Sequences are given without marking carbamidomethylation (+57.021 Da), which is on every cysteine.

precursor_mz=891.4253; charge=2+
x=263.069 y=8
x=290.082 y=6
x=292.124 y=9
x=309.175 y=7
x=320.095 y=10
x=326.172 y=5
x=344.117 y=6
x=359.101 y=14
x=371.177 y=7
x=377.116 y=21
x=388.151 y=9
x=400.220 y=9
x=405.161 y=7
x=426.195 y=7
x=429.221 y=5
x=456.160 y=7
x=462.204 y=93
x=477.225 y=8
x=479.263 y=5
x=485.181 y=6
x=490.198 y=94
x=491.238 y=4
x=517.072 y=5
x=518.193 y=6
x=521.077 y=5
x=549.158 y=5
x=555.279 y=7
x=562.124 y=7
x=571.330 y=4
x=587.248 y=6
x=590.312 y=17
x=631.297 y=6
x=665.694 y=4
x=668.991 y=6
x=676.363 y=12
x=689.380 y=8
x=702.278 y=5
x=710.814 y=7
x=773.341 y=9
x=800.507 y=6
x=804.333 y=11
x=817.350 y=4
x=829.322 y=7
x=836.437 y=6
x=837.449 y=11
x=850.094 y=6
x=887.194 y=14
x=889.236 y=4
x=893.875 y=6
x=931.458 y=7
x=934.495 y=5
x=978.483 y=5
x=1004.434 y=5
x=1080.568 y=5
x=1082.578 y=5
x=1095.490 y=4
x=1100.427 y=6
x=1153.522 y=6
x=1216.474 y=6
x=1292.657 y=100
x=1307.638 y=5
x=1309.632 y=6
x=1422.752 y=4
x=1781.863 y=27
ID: DM[Oxidation]GGIPDIMFVIDTNK 0.99
Mass error: -0.8 ppm; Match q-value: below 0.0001; Protein: Small ribosomal subunit protein uS2 (rpsB, B8GWS3); Position in protein: 154-169; Species: Caulobacter vibrioides; Measured neutral mass: 1780.836 Da; Order not fixed by the main ion series: D1-M2, I8-M9, D13-K16
Marked peaks: 263.069 b2 | 320.095 b3 | 326.172 int(IPD) | 359.101 b4-H2O | 377.116 b4 | 426.195 b5-CH4SO | 462.204 a5 | 477.225 y4 | 490.198 b5 | 587.248 b6 | 590.312 y5 | 689.380 y6 | 702.278 b7 | 836.437 y7 | 1080.568 y9 | 1292.657 y11

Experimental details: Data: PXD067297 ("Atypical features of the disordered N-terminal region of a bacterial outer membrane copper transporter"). The sample material stems from Caulobacter vibrioides NA1000. The sample: strain: NA1000; medium: PYE. Proteins were digested with trypsin. Spectra were acquired on timsTOF Pro.